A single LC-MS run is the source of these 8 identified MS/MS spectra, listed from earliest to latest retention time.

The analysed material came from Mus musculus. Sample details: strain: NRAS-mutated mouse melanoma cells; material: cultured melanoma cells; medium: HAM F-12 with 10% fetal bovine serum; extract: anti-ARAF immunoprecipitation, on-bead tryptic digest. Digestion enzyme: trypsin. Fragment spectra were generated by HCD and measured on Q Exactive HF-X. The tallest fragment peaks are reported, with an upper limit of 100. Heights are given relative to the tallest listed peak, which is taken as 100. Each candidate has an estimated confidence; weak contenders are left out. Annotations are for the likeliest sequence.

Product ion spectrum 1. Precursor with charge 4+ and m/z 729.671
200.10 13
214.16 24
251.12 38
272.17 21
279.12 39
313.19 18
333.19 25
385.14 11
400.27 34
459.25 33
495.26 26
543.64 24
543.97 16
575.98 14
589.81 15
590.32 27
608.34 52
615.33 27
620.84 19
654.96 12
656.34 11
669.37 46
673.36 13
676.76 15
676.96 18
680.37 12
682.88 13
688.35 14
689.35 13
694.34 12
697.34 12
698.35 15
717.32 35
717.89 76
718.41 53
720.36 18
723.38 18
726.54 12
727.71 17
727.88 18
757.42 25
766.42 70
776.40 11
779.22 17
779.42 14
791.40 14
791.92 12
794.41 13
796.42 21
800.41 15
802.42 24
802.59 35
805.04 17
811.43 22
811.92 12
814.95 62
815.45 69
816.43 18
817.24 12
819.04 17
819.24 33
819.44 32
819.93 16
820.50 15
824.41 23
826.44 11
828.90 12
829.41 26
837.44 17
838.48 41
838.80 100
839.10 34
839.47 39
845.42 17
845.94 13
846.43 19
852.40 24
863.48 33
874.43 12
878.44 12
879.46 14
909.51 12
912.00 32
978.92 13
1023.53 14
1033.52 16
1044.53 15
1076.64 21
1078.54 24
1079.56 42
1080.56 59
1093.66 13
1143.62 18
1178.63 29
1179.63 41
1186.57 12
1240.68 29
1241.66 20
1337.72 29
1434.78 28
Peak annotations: y5+ at 459.25 | y8+ at 796.42 | y9+ at 909.51 | y11+ at 1143.62 | y12+ at 1240.68 | y12++ at 620.84 | y13+ at 1337.72 | y13++ at 669.37 | y14+ at 1434.78 | y14++ at 717.89 | y15++ at 766.42 | y16++ at 814.95 | y16+++ at 543.64 | y17++ at 863.48 | y17+++ at 575.98 | y18++ at 912.00 | y18+++ at 608.34 | b3+ at 313.19 | b10+ at 1093.66 | y8-NH3+ at 779.42 | y15-H2O++ at 757.42 | b5-NH3+ at 495.26 | b8-NH3+ at 820.50 | b10-NH3+ at 1076.64 | a2+ at 214.16 | y16++ 13C at 815.45
Peptide call: QLAQALLVKQPPPPPPPPHLSLHPSAGK
Estimated confidence: 90%
Modified residues: none | Species: Mus musculus

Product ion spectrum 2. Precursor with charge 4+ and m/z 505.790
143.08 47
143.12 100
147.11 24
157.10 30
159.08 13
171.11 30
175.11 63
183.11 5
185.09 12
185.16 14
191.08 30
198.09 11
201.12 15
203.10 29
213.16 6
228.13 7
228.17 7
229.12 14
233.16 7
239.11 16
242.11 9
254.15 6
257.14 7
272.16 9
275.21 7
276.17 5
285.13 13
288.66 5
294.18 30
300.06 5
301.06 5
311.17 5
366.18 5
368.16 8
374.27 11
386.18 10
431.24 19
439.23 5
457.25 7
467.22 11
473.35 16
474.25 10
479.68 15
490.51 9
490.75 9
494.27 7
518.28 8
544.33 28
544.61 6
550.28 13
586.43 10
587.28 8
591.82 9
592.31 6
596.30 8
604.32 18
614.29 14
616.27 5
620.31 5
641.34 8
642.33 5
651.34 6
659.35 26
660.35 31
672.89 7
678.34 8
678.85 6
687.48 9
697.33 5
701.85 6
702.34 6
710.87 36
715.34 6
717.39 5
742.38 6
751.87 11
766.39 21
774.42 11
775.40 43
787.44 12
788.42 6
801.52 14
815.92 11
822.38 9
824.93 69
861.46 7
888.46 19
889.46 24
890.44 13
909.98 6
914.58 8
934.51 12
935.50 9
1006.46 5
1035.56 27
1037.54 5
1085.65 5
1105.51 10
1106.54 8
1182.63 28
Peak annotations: y1+ at 147.11 | y2+ at 275.21 | y3+ at 374.27 | y4+ at 473.35 | y5+ at 586.43 | y6+ at 687.48 | y7+ at 801.52 | b7+ at 822.38 | b10+ at 1106.54 | a2+ at 191.08
Peptide call: SMNSRVFIGNLNTLVVKK
Estimated confidence: 90%
Modified residues: none | Species: Mus musculus
Apparently also in the isolation window: TTGIVETHFTFKDLHFK/4 at m/z 506.02, with b2+ at 203.10 | y2+ at 294.18 | y3+ at 431.24 | y5+ at 659.35 | y6+ at 787.44 | y8+ at 1035.56 | y9+ at 1182.63

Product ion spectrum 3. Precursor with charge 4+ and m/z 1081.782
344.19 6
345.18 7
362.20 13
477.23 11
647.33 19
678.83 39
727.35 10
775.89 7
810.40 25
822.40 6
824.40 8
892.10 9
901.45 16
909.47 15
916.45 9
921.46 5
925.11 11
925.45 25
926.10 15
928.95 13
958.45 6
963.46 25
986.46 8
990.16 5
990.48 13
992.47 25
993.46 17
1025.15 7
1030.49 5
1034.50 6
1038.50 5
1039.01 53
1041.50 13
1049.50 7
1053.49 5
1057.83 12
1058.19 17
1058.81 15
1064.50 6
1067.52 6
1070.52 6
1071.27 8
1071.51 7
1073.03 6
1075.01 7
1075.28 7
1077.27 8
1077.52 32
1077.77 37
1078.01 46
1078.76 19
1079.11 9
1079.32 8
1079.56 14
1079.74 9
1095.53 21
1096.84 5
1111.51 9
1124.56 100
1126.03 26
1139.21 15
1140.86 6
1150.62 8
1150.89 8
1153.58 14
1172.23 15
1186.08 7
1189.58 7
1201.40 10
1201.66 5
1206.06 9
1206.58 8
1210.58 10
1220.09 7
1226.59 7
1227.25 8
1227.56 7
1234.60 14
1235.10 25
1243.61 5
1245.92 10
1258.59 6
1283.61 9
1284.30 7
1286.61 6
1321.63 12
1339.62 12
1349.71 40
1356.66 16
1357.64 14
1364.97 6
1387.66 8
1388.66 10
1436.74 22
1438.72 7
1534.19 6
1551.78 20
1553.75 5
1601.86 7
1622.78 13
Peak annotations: y3+ at 362.20 | y4+ at 477.23 | y6+ at 647.33 | y7+ at 810.40 | y8+ at 909.47 | y10+ at 1153.58 | y12+ at 1349.71 | y13+ at 1436.74 | y14+ at 1551.78 | y15+ at 1622.78 | y17++ at 928.95 | y19++ at 1039.01 | y26++ at 1387.66 | y26+++ at 925.45 | y28+++ at 990.16 | b12+ at 1356.66 | b12++ at 678.83 | b13++ at 727.35 | b14++ at 775.89 | b15++ at 824.40 | b17++ at 921.46 | b21++ at 1124.56 | b22++ at 1206.06 | b23++ at 1234.60 | b25+++ at 901.45 | b26+++ at 925.11 | b27+++ at 963.46 | b28+++ at 992.47 | b30+++ at 1057.83 | b31+++ at 1095.53 | b32+++ at 1139.21 | b33+++ at 1172.23 | b34+++ at 1226.59 | b37+++ at 1321.63 | y3-H2O+ at 344.19 | y3-NH3+ at 345.18 | y19-NH3++ at 1030.49 | b12-NH3+ at 1339.62 | parent-H2O++++ at 1077.27 | parent-NH3++++ at 1077.52 | parent-NH3++++ 13C at 1077.77 | parent-NH3++++ 13C2 at 1078.01 | b23++ 13C at 1235.10
Peptide call: RGPSRYGPQYGHPPPPPPPPDYGPHADSPVLMVYGLDQSK
Estimated confidence: 90%
Modified residues: none | Species: Mus musculus

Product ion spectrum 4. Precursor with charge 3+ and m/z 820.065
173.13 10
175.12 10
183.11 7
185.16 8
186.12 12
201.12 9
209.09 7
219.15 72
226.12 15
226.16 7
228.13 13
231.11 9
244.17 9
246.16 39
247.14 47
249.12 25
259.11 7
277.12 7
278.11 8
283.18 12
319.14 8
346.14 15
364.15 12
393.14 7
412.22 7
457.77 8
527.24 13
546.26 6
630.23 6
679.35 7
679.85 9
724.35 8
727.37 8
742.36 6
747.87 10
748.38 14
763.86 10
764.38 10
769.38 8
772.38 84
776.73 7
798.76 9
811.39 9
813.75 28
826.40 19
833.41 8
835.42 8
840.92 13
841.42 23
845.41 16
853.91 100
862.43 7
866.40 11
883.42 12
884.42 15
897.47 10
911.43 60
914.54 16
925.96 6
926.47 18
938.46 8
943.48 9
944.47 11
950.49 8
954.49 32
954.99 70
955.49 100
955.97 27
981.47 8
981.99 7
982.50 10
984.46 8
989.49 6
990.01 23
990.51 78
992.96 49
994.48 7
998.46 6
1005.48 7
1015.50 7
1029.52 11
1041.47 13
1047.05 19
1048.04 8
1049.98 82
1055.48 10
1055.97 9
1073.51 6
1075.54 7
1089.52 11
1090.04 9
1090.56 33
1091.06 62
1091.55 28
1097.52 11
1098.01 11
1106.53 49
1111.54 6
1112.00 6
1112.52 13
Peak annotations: y1+ at 175.12 | y7+ at 914.54 | y7++ at 457.77 | y13++ at 772.38 | y14++ at 853.91 | y15++ at 911.43 | y16++ at 992.96 | y17++ at 1049.98 | y18++ at 1106.53 | b2+ at 247.14 | y13-NH3++ at 763.86 | y14-NH3++ at 845.41 | y16-NH3++ at 984.46 | y17-NH3++ at 1041.47 | y18-H2O++ at 1097.52 | y18-NH3++ at 1098.01 | b8-H2O+ at 994.48 | a2+ at 219.15 | internal NYD at 393.14
Peptide call: FVINYDYPNSSEDYIHRIGR
Estimated confidence: 90%
Modified residues: none | Species: Mus musculus

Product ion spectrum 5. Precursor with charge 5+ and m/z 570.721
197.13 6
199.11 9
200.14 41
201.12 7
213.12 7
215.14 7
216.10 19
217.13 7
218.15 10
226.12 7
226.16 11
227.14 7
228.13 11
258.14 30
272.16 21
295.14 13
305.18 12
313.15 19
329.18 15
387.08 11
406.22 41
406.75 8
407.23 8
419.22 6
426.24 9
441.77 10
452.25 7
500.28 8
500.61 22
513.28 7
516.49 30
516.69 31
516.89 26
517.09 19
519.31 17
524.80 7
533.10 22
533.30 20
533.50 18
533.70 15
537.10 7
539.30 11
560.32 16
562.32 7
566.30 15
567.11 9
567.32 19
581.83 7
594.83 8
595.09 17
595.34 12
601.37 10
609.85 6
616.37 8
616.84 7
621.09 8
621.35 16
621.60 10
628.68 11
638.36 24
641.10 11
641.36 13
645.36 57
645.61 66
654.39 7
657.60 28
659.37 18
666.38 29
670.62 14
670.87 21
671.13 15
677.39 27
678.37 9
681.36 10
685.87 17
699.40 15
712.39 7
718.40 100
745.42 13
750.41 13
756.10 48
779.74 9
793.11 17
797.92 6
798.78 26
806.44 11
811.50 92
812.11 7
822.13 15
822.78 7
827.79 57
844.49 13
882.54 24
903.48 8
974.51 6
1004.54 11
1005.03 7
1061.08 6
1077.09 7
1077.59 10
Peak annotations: y4+ at 419.22 | y9++ at 524.80 | y10++ at 560.32 | y11++ at 609.85 | y12++ at 638.36 | y14++ at 750.41 | y14+++ at 500.61 | y17+++ at 628.68 | y18+++ at 666.38 | y19+++ at 699.40 | y20++ at 1077.09 | y20+++ at 718.40 | y21+++ at 756.10 | y22+++ at 798.78 | y23+++ at 827.79 | y24^5 at 516.49 | b3+ at 272.16 | y5-H2O+ at 500.28 | y8-NH3++ at 452.25 | b6-H2O+ at 566.30 | parent-H2O^5 at 567.11 | parent-NH3^5 at 567.32 | internal GVA at 228.13 | internal PSQ-H2O at 295.14 | internal PSQ at 313.15 | y24^5 13C at 516.69 | y24^5 13C2 at 516.89 | y24^5 13C3 at 517.09 | y20++ 13C at 1077.59
Peptide call: GLTPSQIGVILRDSHGVAQVRFVTGNK
Estimated confidence: 99%
Modified residues: none | Species: Mus musculus
Apparently also in the isolation window: TGVAPIIDVVR/2 at m/z 570.34, with b3+ at 258.14 | b4+ at 329.18 | b5+ at 426.24 | y5+ at 601.37 | y7+ at 811.50 | y8+ at 882.54

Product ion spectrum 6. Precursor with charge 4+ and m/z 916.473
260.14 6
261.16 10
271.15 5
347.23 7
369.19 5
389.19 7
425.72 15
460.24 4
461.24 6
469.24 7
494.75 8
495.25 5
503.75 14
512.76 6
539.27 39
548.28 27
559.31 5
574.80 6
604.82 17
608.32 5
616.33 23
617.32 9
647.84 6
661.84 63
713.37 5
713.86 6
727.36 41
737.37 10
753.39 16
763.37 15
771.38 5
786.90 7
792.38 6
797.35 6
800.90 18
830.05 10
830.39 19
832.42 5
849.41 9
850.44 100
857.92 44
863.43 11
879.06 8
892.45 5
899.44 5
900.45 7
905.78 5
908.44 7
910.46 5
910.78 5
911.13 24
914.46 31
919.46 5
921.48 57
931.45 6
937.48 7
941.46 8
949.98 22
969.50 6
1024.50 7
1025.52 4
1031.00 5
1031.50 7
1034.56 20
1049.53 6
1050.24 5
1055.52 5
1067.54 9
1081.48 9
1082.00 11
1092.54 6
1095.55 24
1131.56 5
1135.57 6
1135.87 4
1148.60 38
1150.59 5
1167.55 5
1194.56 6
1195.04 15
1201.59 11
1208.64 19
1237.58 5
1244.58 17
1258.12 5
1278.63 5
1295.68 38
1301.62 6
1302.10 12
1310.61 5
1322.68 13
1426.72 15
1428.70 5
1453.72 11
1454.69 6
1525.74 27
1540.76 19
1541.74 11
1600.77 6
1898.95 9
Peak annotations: y12+ at 1428.70 | y13+ at 1525.74 | y13++ at 763.37 | b2+ at 260.14 | b3+ at 389.19 | b9+ at 1049.53 | b14+ at 1540.76 | b16++ at 863.43 | b18++ at 969.50 | b20+++ at 713.37 | b9-H2O+ at 1031.50 | b12-H2O+ at 1322.68 | b12-H2O++ at 661.84
Peptide call: MKEIAEAYLGHPVTNAVITVPAYFNDSQRQATK
Estimated confidence: 90%
Modified residues: none
Apparently also in the isolation window: NRHSLEISSALNMFNIAPHGPDISK/3 at m/z 916.80, with b2+ at 271.15 | y3+ at 347.23 | y5+ at 559.31 | y6+ at 616.33 | b6+ at 737.37 | y7+ at 753.39 | y8+ at 850.44 | y9+ at 921.48 | b8+ at 937.48 | y10+ at 1034.56 | b10+ at 1095.55 | y11+ at 1148.60 | y12+ at 1295.68 | b13+ at 1453.72 | b17+ at 1898.95

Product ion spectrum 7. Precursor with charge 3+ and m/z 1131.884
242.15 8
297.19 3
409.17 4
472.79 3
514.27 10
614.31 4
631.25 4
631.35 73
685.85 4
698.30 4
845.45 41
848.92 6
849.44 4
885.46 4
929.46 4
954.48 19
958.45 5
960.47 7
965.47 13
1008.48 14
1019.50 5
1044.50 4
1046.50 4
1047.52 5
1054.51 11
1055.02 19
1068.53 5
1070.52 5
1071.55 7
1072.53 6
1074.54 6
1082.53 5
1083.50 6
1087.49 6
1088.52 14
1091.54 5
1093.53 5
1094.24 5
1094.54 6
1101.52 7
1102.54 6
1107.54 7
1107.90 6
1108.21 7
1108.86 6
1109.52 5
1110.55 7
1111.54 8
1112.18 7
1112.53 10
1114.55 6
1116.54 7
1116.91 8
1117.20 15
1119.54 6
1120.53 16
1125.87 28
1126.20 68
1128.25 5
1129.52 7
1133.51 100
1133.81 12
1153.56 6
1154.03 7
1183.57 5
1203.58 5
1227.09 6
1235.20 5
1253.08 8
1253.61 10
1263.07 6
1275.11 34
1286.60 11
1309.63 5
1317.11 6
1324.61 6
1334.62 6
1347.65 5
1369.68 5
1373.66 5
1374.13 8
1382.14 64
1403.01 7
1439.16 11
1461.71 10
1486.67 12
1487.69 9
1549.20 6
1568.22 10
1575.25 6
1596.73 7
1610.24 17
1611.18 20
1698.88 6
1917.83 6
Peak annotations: y6+ at 631.35 | y8+ at 845.45 | y9+ at 960.47 | y10+ at 1088.52 | y17++ at 954.48 | y19++ at 1054.51 | y21++ at 1183.57 | y26+++ at 1008.48 | b2+ at 242.15 | b10+ at 1286.60 | b12+ at 1486.67 | b16++ at 958.45 | b19++ at 1153.56 | b21++ at 1275.11 | b23++ at 1382.14 | b24++ at 1439.16 | b28++ at 1610.24 | y10-H2O+ at 1070.52 | y11-NH3++ at 614.31 | y13-NH3+ at 1461.71 | y20-NH3++ at 1110.55 | y22-NH3++ at 1253.08 | y23-NH3++ at 1317.11 | y27-NH3++ at 1568.22 | b23-NH3++ at 1373.66 | parent-H2O+++ at 1125.87 | parent-NH3+++ at 1126.20
Peptide call: LQEEMLQREEAESTLQSFRQDVDNASLAR
Estimated confidence: 90%
Modified residues: none | Species: Mus musculus

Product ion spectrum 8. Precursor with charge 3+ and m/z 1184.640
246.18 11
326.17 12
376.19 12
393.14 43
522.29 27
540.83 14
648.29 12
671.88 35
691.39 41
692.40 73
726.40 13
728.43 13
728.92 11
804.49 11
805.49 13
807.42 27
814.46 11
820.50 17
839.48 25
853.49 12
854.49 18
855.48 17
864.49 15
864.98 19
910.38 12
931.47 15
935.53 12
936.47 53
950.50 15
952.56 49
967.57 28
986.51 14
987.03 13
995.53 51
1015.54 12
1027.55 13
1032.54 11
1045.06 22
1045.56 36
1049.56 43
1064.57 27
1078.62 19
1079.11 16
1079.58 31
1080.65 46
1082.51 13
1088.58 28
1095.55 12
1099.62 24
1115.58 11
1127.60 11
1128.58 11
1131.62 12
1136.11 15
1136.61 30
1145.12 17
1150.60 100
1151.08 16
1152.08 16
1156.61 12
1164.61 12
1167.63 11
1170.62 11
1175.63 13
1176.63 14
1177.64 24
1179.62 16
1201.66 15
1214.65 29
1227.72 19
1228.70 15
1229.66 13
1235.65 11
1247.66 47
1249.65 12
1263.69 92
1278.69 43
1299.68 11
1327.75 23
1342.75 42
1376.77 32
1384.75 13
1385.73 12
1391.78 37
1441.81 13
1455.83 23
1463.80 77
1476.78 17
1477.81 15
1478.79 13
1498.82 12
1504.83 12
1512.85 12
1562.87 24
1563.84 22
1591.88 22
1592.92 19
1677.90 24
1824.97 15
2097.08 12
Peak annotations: y2+ at 246.18 | y4+ at 522.29 | y6+ at 692.40 | y7+ at 807.42 | y8+ at 936.47 | y9+ at 1049.56 | y10+ at 1150.60 | y11+ at 1263.69 | y12+ at 1376.77 | y13+ at 1463.80 | y14+ at 1562.87 | y15+ at 1677.90 | y16+ at 1824.97 | y20+ at 2097.08 | b8+ at 854.49 | b9+ at 967.57 | b10+ at 1080.65 | b10++ at 540.83 | b11+ at 1227.72 | b12+ at 1342.75 | b12++ at 671.88 | b13+ at 1455.83 | b14+ at 1512.85 | b17++ at 864.49 | b19++ at 995.53 | b20++ at 1045.06 | b21++ at 1088.58 | b22++ at 1145.12 | b23++ at 1201.66 | b19-H2O++ at 986.51 | b22-H2O++ at 1136.11 | b22-NH3++ at 1136.61 | internal IFD at 376.19 | b20++ 13C at 1045.56
Peptide call: KVGAERNVLIFDLGGGTFDVSILTIEDGIFEVK
Estimated confidence: 99%
Modified residues: none | Species: Mus musculus